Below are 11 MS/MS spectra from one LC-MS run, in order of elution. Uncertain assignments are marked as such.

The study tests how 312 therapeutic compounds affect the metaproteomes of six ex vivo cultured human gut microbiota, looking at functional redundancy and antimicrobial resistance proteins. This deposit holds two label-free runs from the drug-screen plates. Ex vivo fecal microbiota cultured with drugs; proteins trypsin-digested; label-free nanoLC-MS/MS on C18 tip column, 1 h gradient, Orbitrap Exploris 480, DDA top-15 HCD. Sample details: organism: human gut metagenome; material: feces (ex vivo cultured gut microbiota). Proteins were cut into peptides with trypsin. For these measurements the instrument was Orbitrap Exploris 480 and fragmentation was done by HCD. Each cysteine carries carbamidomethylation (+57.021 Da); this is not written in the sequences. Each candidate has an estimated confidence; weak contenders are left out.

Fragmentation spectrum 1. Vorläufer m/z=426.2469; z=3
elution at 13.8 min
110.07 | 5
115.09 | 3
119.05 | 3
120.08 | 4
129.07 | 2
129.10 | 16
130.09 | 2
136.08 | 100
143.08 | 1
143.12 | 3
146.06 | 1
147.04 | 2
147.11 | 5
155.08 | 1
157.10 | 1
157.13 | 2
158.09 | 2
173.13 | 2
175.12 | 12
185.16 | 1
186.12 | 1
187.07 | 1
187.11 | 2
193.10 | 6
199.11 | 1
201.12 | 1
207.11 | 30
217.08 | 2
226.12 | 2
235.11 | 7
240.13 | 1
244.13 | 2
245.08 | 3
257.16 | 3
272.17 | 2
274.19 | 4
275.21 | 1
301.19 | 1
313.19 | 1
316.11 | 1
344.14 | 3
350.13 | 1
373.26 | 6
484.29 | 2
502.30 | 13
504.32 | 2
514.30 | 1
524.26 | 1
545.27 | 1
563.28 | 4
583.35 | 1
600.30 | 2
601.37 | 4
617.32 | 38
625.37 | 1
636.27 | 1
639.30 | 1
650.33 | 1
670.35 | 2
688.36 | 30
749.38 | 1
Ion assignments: 147.11 -> y1 +K, 275.21 -> y2 +K, 504.32 -> y4 +TQ, 601.37 -> y5 +P, 301.19 -> y5^2, 563.28 -> b5, 129.10 -> y1-H2O, 130.09 -> y1-NH3, 583.35 -> y5-H2O, 545.27 -> b5-H2O, 193.10 -> a2, 136.08 -> imm. Y
Assignment: GYDKVLPTQKK (0.98)

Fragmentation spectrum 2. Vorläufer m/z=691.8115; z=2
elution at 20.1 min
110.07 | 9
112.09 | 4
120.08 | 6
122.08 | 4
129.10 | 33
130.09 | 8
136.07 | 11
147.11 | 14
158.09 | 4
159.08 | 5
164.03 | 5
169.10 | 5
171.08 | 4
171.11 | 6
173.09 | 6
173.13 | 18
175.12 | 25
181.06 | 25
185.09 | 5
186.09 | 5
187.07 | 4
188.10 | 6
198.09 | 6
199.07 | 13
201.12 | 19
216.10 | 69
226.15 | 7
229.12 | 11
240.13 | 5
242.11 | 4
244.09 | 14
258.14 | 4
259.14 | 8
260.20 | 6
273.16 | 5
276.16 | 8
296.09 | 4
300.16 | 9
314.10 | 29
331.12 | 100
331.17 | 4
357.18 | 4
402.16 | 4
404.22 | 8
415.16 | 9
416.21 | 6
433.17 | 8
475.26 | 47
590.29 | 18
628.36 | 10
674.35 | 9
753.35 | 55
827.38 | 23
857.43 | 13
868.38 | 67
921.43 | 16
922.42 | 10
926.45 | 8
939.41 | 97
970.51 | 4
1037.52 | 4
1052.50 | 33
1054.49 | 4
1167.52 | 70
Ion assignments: 175.12 -> y1 +R, 276.16 -> y2 +T, 404.22 -> y3 +Q, 475.26 -> y4 +A, 590.29 -> y5 +D, 753.35 -> y6 +Y, 868.38 -> y7 +D, 939.41 -> y8 +A, 1052.50 -> y9 +L, 1167.52 -> y10 +D, 216.10 -> b2 +SQ, 331.12 -> b3 +D, 158.09 -> y1-NH3, 259.14 -> y2-NH3, 198.09 -> b2-H2O, 199.07 -> b2-NH3, 314.10 -> b3-NH3, 188.10 -> a2, 159.08 -> AD-CO internal, 187.07 -> AD internal, 201.12 -> DL-CO internal, 229.12 -> DL internal, 244.09 -> QD internal, 300.16 -> DLA internal, 112.09 -> imm. R-NH3, 136.07 -> imm. Y
Assignment: SQDLADYDAQTR (0.99)

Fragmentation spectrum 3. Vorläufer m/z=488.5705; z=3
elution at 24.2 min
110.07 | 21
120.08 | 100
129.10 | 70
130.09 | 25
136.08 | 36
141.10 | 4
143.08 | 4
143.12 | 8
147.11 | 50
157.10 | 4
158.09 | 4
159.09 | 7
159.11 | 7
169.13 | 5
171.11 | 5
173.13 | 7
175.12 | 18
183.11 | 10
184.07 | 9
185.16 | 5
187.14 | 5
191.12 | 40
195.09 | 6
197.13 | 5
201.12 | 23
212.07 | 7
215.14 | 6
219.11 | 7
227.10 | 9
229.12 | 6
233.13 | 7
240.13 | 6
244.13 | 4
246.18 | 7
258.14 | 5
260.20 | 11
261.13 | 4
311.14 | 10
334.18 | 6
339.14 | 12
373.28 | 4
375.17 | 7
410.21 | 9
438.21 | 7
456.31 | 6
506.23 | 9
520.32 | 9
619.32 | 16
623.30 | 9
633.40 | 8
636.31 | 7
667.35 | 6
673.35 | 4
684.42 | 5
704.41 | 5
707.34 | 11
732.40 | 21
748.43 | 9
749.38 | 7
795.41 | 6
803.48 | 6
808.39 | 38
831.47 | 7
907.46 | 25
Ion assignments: 175.12 -> y1 +R, 636.31 -> y5, 707.34 -> y6 +A, 808.39 -> y7 +T, 907.46 -> y8 +V, 623.30 -> y12^2, 219.11 -> b2 +AF, 158.09 -> y1-NH3, 191.12 -> a2, 339.14 -> GSGH internal, 110.07 -> imm. H, 120.08 -> imm. F, 159.09 -> imm. W
Assignment: AFGSGHVTASSWTR (0.90)

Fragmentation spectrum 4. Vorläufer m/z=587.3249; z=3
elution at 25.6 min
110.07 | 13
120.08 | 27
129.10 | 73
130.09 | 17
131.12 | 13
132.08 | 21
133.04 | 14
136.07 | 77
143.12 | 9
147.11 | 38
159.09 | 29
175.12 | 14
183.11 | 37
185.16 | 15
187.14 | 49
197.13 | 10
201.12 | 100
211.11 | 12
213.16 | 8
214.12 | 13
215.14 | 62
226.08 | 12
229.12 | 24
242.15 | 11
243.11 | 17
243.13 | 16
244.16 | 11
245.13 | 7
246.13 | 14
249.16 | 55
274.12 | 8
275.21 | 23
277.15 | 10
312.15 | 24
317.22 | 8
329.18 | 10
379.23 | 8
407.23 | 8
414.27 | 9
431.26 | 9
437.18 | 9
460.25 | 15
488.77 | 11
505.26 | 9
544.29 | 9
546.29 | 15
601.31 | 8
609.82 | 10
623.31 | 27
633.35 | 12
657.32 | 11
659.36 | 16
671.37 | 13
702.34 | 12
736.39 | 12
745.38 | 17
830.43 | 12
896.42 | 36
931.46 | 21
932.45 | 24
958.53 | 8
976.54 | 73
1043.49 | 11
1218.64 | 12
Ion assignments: 147.11 -> y1 +K, 275.21 -> y2 +K, 505.26 -> y4 +DD, 633.35 -> y5 +K, 976.54 -> y8 +PFV, 488.77 -> y8^2, 1218.64 -> y10 +NQ, 609.82 -> y10^2, 659.36 -> y11^2 +V, 229.12 -> b2 +EV, 129.10 -> y1-H2O, 130.09 -> y1-NH3, 958.53 -> y8-H2O, 544.29 -> y9-NH3^2, 601.31 -> y10-NH3^2, 211.11 -> b2-H2O, 312.15 -> b3-H2O, 201.12 -> a2, 702.34 -> PFVKDD internal, 120.08 -> imm. F
Assignment: EVTLVNQPFVKDDKK (0.99)

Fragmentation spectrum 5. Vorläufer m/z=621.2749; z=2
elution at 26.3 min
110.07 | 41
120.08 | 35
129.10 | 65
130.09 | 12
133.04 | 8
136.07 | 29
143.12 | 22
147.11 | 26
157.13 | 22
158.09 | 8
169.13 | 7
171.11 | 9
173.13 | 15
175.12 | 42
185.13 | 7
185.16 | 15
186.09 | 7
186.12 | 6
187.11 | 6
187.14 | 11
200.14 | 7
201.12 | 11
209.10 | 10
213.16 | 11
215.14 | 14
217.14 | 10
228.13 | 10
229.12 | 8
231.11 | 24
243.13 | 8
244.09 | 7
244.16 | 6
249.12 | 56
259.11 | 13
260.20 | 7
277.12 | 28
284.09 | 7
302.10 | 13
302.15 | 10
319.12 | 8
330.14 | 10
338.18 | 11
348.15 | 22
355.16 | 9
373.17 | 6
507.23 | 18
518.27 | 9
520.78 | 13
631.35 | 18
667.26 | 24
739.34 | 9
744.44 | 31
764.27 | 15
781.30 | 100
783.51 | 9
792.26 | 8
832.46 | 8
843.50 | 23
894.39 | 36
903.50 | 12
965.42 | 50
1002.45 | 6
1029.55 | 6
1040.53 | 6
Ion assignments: 175.12 -> y1 +R, 507.23 -> y4 +SNM, 667.26 -> y5 +C, 781.30 -> y6 +N, 894.39 -> y7 +I, 965.42 -> y8 +A, 277.12 -> b2 +EF, 348.15 -> b3 +A, 158.09 -> y1-NH3, 764.27 -> y6-NH3, 259.11 -> b2-H2O, 330.14 -> b3-H2O, 249.12 -> a2, 157.13 -> AI-CO internal, 185.13 -> AI internal, 200.14 -> IN-CO internal, 228.13 -> IN internal, 120.08 -> imm. F, 133.04 -> imm. C(cam)
Assignment: EFAINCSNMR (0.99)

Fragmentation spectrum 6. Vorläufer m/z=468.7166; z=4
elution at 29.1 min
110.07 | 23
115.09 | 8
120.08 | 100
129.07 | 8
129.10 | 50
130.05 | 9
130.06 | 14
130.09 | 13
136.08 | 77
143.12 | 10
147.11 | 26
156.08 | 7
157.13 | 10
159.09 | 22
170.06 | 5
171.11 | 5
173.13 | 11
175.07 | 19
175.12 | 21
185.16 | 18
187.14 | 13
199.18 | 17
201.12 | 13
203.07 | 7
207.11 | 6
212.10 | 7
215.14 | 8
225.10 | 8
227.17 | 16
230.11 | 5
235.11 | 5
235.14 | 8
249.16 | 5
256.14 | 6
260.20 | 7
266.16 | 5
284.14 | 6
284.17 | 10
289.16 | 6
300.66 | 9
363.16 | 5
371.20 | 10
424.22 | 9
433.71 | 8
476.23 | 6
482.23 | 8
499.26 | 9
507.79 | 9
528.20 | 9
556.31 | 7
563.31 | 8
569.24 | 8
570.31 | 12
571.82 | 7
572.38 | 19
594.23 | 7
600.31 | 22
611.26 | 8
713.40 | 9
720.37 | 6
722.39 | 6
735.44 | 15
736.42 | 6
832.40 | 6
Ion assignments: 147.11 -> y1 +K, 284.17 -> y2 +H, 371.20 -> y3 +S, 499.26 -> y4 +Q, 570.31 -> y5 +A, 832.40 -> y7 +DF, 129.10 -> y1-H2O, 130.09 -> y1-NH3, 266.16 -> y2-H2O, 482.23 -> y4-NH3, 611.26 -> b5-NH3, 569.24 -> b9-H2O^2, 110.07 -> imm. H, 120.08 -> imm. F, 159.09 -> imm. W
Assignment: QCKPNPWEDFAQSHK (0.90)

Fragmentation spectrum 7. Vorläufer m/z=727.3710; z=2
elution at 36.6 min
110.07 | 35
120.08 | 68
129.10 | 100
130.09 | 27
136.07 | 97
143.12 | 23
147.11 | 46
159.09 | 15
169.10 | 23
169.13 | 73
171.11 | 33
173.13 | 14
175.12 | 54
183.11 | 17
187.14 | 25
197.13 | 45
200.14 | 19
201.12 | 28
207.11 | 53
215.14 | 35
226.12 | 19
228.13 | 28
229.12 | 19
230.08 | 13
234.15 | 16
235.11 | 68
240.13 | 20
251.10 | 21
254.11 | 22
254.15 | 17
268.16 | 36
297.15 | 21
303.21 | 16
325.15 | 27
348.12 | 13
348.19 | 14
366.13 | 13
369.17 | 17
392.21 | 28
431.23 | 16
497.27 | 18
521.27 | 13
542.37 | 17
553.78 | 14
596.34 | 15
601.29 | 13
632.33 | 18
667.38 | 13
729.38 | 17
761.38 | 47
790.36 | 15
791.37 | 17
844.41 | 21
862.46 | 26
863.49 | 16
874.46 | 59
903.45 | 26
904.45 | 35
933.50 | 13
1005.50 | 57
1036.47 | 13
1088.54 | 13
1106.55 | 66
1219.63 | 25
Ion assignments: 175.12 -> y1 +R, 303.21 -> y2 +K, 632.33 -> y5 +EAE, 761.38 -> y6 +E, 874.46 -> y7 +L, 1005.50 -> y8 +M, 1106.55 -> y9 +T, 553.78 -> y9^2, 1219.63 -> y10 +L, 235.11 -> b2 +AY, 348.19 -> b3 +L, 1088.54 -> y9-H2O, 431.23 -> b4-H2O, 207.11 -> a2, 136.07 -> imm. Y
Assignment: AYLTMLEEAEKR (0.99)

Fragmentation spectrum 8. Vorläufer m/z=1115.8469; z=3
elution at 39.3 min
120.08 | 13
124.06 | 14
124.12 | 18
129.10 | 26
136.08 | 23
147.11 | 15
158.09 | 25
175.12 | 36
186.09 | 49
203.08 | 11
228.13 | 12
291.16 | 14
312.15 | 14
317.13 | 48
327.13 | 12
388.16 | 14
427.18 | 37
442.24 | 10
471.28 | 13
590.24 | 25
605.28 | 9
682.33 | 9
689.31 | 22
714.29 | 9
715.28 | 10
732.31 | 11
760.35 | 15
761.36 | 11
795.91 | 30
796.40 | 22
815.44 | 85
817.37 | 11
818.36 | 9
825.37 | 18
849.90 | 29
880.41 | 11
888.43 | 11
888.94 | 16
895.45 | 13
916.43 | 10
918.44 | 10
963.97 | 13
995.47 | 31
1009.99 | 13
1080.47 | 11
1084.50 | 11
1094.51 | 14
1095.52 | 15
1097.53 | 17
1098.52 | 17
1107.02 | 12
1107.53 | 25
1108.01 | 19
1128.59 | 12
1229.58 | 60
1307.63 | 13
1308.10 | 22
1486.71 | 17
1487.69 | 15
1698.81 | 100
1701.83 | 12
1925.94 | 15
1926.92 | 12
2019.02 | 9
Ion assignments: 147.11 -> y1 +K, 291.16 -> y3 +SG, 605.28 -> y6 +ANE, 825.37 -> y8 +GY, 995.47 -> y10 +GI, 1229.58 -> y12 +PH, 1486.71 -> y15 +SGL, 1698.81 -> y17 +PD, 849.90 -> y17^2, 1925.94 -> y20 +AGV, 1094.51 -> y22^2 +YV, 1307.63 -> y26^2, 186.09 -> b2 +NA, 317.13 -> b3 +M, 388.16 -> b4 +A, 129.10 -> y1-H2O, 714.29 -> b8-H2O, 715.28 -> b8-NH3, 158.09 -> a2, 228.13 -> VAG internal, 312.15 -> PDV internal, 427.18 -> PDVD internal, 590.24 -> PDVDY internal, 689.31 -> PDVDYV internal, 136.08 -> imm. Y
Assignment: NAMADGTAPDVDYVAGVPDSGLPHGIGYANESGK (0.90)

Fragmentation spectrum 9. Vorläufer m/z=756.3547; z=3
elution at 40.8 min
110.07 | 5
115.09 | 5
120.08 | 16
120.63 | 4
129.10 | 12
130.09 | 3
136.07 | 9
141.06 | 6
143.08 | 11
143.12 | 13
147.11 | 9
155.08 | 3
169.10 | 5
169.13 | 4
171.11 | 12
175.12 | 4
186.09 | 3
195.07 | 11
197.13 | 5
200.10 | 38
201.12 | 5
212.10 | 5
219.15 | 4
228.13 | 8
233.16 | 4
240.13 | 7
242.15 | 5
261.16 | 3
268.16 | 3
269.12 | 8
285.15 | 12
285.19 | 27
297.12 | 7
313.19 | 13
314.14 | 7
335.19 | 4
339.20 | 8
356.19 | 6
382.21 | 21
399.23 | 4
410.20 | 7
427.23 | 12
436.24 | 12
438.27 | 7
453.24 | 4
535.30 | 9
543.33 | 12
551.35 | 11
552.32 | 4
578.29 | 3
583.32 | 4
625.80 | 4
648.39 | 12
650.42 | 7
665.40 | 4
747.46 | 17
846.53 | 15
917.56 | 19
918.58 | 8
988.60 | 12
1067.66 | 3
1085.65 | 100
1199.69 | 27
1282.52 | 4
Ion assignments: 147.11 -> y1 +K, 314.14 -> y5^2, 1282.52 -> y11, 129.10 -> y1-H2O, 130.09 -> y1-NH3, 201.12 -> a2, 136.07 -> imm. Y
Assignment: IDDSLNTLLPDNSNQAYDMK (0.60)
Likely also present: AAGLNPAAVVLVTSTK (2+, m/z 756.44): 143.08 -> b2, 200.10 -> b3, 313.19 -> b4, 335.19 -> y3, 427.23 -> b5, 535.30 -> y5, 747.46 -> y7, 846.53 -> y8, 917.56 -> y9, 1199.69 -> y12

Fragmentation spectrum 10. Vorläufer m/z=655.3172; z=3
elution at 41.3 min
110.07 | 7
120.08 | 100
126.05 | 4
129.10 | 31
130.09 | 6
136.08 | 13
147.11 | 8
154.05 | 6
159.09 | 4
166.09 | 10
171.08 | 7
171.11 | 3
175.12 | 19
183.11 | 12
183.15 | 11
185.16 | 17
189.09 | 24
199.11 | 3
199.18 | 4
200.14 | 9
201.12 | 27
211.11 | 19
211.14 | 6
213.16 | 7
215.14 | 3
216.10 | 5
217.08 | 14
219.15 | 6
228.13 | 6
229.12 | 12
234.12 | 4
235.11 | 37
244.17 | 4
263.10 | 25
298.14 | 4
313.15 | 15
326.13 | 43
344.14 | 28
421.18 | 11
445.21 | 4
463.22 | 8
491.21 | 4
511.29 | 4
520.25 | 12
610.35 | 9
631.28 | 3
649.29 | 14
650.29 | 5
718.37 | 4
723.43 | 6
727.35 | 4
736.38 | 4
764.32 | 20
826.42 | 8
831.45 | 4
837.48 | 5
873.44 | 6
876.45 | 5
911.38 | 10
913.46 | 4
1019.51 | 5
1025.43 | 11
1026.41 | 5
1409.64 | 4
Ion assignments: 175.12 -> y1 +R, 421.18 -> y3 +MD, 520.25 -> y4 +V, 649.29 -> y5 +E, 764.32 -> y6 +D, 911.38 -> y7 +F, 1025.43 -> y8 +N, 1409.64 -> y12, 217.08 -> b2 +SE, 727.35 -> b7, 826.42 -> b8 +V, 631.28 -> y5-H2O, 189.09 -> a2, 326.13 -> DEV-H2O internal, 344.14 -> DEV internal, 511.29 -> PIKGD internal, 610.35 -> PIKGDV internal, 120.08 -> imm. F
Assignment: SEPIKGDVLNFDEVMDR (0.99)

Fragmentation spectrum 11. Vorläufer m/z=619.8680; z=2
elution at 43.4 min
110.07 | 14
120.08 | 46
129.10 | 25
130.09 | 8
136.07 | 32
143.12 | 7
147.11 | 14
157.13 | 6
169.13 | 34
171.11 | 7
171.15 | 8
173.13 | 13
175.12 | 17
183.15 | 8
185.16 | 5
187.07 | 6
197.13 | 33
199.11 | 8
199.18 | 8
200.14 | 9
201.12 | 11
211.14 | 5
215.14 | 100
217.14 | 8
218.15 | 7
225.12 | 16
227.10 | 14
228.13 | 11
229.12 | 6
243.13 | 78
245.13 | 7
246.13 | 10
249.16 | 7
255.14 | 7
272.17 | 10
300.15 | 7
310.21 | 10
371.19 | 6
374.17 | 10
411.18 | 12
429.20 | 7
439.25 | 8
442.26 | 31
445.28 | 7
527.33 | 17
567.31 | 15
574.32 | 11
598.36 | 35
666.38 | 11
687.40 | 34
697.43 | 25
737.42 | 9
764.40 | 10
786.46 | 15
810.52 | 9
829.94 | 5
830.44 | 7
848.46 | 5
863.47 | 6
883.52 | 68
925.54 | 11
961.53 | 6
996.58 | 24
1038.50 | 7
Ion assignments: 147.11 -> y1 +K, 218.15 -> y2 +A, 445.28 -> y4 +QV, 574.32 -> y5 +E, 687.40 -> y6 +L, 786.46 -> y7 +V, 883.52 -> y8 +P, 442.26 -> y8^2, 243.13 -> b2 +EL, 129.10 -> y1-H2O, 130.09 -> y1-NH3, 200.14 -> y2-H2O, 201.12 -> y2-NH3, 225.12 -> b2-H2O, 215.14 -> a2, 310.21 -> LPV internal, 371.19 -> LEQ internal, 439.25 -> PVLE internal, 567.31 -> PVLEQ internal, 666.38 -> PVLEQV internal
Assignment: ELLPVLEQVAK (0.99)